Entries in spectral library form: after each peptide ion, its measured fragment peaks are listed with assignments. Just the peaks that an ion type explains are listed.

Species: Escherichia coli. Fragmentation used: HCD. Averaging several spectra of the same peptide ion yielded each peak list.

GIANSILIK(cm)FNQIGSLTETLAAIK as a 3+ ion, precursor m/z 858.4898
186.0876 | 103 <internal-AN>; 242.1500 | 174 <b3>; 260.1970 | 96 <y2>; 273.1196 | 93 <internal-ANS>; 331.2343 | 125 <y3>;
402.2718 | 157 <y4>; 426.1984 | 94 <b5-NH3>; 443.2243 | 102 <b5>; 539.2844 | 102 <b6-NH3>; 616.4060 | 119 <y6>;
745.4486 | 135 <y7>; 846.4959 | 382 <y8>; 959.5809 | 135 <y9>; 1046.6113 | 178 <y10>; 1103.6318 | 999 <y11>;
1216.7167 | 251 <y12>; 1458.8185 | 132 <y14>; 1459.8033 | 136 <y14 isotope>; 1605.8888 | 170 <y15>
Match confidence: almost certain, 99%

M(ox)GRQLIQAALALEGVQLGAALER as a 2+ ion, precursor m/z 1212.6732
175.1189 | 23 <y1>; 417.2464 | 12 <y3>; 488.2833 | 18 <y4>; 559.3211 | 12 <y5>; 616.3409 | 41 <y6>;
729.4270 | 23 <y7>; 857.4837 | 40 <y8>; 956.5514 | 16 <y9>; 1013.5732 | 108 <y10>; 1142.6158 | 64 <y11>;
1255.7019 | 60 <y12>; 1326.7369 | 69 <y13>; 1439.8186 | 34 <y14>; 1510.8622 | 20 <y15>; 1581.8999 | 12 <y16>;
2047.1675 | 999 <y20-NH3>
Match confidence: almost certain, 99%

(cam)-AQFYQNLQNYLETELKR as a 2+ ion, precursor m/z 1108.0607
175.1208 | 289 <y1>; 228.1363 | 120 <internal-NL>; 242.1887 | 268 <internal-LK>; 257.1267 | 999 <b2>; 292.1315 | 113 <internal-YQ>;
404.1964 | 645 <b3>; 416.3020 | 136 <y3>; 567.2617 | 114 <b4>; 646.3943 | 212 <y5>; 775.4390 | 167 <y6>;
809.3671 | 147 <b6>; 888.5222 | 151 <y7>; 922.4421 | 164 <b7>; 1051.5793 | 167 <y8>; 1165.6228 | 287 <y9>;
1293.6877 | 378 <y10>; 1406.7743 | 195 <y11>; 1520.8196 | 282 <y12>; 1648.8761 | 221 <y13>; 1811.9403 | 178 <y14>;
1959.0045 | 143 <y15>
Match confidence: almost certain, 99%